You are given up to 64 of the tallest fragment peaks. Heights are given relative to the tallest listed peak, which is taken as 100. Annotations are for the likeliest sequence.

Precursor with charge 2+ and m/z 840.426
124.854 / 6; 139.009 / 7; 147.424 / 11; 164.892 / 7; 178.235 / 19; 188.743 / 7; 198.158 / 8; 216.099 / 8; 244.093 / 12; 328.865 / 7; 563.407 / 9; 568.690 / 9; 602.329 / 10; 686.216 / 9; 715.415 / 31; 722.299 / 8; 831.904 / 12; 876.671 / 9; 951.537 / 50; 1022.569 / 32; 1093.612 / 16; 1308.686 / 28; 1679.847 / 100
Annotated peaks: y5 (602.329); y6 +L (715.415); y8 +HV (951.537); y9 +A (1022.569); y10 +A (1093.612); y13 +SGA (1308.686); b2 +NE (244.093); a2 (216.099); precursor-NH3 2+ (831.904); precursor (1679.847)
First choice: NEQSGAAAHVLAENIR
ID confidence: probable, 90%
Mods: none; Share of listed intensity explained: 72%; Observed mass: 1678.837 Da

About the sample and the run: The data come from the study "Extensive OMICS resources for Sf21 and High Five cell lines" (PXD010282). The study's record names Spodoptera frugiperda and Trichoplusia ni. Proteins were cut into peptides with trypsin. Multiply charged fragments may be listed at their singly charged m/z, since the data were charge-deconvoluted.